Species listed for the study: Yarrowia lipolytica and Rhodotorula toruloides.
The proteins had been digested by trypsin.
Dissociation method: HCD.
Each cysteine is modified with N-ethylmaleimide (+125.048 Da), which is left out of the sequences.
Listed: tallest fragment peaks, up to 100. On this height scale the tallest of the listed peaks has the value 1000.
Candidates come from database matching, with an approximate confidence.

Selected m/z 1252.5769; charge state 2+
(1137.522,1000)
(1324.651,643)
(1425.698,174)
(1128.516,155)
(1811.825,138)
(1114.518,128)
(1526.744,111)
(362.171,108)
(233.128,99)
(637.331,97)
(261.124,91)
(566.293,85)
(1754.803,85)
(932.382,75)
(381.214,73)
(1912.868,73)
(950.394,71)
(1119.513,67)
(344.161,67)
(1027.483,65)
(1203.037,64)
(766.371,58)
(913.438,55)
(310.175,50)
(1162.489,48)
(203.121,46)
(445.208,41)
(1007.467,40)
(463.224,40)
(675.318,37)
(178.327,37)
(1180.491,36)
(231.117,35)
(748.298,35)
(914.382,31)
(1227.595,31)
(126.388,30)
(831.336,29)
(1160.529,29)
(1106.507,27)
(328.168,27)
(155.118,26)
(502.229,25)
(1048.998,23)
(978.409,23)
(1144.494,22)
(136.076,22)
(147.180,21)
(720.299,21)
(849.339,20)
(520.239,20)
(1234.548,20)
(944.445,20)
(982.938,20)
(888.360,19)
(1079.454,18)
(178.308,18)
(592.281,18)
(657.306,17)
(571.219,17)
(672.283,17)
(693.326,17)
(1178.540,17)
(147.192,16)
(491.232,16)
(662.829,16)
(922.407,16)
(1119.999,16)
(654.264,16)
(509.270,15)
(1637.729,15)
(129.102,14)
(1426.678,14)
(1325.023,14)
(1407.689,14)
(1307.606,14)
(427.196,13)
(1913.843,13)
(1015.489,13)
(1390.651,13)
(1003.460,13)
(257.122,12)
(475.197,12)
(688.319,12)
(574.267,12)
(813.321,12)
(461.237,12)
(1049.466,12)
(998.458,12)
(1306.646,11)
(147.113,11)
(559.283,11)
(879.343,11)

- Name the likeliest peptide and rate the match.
  VMPYTTGCTTPLSNFEAGQAYK
Posterior probability: 99%
Competing matches: none

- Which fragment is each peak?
  147.113,y(1)
310.175,y(2)
381.214,y(3)
509.270,y(4)
566.293,y(5)
637.331,y(6)
766.371,y(7)
913.438,y(8)
1027.483,y(9)
1114.518,y(10)
1227.595,y(11)
1324.651,y(12)
662.829,y(12)²⁺
1425.698,y(13)
1526.744,y(14)
1754.803,y(15)
1811.825,y(16)
1912.868,y(17)
1007.467,y(18)²⁺
1137.522,y(20)²⁺
1203.037,y(21)²⁺
231.117,b(2)
328.168,b(3)
491.232,b(4)
592.281,b(5)
693.326,b(6)
978.409,b(8)
1079.454,b(9)
1180.491,b(10)
129.102,y(1)-H2O
1306.646,y(12)-H2O
1407.689,y(13)-H2O
998.458,y(18)-H2O²⁺
1128.516,y(20)-H2O²⁺
574.267,b(5)-H2O
675.318,b(6)-H2O
1162.489,b(10)-H2O
203.121,a(2)
233.128,internal PY-CO
257.122,internal AGQ
261.124,internal PY
344.161,internal PYT-H2O
362.171,internal PYT
520.239,internal PYTTG
559.283,internal PLSNF
748.298,internal PYTTGC
136.076,Imm-Y

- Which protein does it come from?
  Isoleucine--tRNA ligase, cytoplasmic (AAT19DRAFT_13446, A0A2T0AEL0, Rhodotorula toruloides), residues 193 to 214; it is shared, with other genes numbering 3.